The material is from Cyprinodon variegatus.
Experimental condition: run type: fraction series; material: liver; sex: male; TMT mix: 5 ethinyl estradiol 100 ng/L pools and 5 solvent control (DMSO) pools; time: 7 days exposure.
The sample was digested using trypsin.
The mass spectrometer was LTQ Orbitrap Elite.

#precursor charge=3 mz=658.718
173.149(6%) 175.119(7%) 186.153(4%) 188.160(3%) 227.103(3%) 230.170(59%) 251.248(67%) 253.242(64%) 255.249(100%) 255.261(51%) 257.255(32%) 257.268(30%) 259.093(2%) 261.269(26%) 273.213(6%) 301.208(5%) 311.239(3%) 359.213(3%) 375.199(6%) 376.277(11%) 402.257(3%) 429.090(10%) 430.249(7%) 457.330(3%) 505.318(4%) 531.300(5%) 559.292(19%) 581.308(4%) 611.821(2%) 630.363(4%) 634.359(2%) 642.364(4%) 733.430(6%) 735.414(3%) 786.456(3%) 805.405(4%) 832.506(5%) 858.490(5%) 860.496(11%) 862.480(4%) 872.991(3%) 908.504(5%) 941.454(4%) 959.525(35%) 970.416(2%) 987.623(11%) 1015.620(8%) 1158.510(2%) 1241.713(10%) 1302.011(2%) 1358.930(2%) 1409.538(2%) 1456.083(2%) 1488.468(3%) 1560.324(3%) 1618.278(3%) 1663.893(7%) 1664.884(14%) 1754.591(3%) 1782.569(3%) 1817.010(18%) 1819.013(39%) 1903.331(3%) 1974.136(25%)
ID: [TMT6plex]-AEEVK[TMT6plex]PEVEEK[TMT6plex] (very high, 99%)
Modified residues: a TMT 6/10/11-plex tag on the N-terminus, a TMT 6/10/11-plex tag on K5 and a TMT 6/10/11-plex tag on K11
Theoretical neutral mass: 1973.1290 Da
Matched intensity: 28%
Bond coverage: 9 of 10
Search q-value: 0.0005
Measured neutral mass: 1973.132 Da
Matched peaks:
376.277  y1
505.318  y2
634.359  y3
733.430  y4
862.480  y5
959.525  y6
301.208  b1
430.249  b2
559.292  b3
1015.620  b5
1241.713  b7
735.414  b9²⁺
273.213  a1
402.257  a2
531.300  a3
987.623  a5
1974.136  precursor
230.170  intact tag